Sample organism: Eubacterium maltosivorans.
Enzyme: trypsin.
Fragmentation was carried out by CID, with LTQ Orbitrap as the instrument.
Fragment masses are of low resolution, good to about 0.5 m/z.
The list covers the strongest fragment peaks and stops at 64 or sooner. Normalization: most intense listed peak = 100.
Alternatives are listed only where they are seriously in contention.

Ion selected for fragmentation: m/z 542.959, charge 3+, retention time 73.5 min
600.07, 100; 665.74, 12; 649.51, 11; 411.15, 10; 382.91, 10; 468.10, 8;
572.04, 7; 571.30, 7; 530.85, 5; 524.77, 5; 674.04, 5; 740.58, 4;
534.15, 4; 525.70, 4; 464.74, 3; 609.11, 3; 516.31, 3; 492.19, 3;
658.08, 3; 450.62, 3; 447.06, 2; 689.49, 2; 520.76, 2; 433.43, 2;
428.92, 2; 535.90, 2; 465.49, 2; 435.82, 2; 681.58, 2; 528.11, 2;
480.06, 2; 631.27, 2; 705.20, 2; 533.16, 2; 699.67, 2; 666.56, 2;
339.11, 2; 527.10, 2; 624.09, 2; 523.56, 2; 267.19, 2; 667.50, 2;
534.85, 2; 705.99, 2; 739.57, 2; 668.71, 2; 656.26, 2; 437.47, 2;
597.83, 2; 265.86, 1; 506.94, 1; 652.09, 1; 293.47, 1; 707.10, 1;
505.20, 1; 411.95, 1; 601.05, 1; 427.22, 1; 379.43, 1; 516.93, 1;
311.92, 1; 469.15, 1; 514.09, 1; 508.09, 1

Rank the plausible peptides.
ESLVGGRPLEELEAK - 98%

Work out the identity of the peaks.
600.07	y11^2
649.51	y12^2
411.15	b4-H2O
464.74	y8^2
411.95	b4-H2O isotope

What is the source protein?
Thioredoxin (trxA, A0A4V1GLZ1), residues 85 to 99.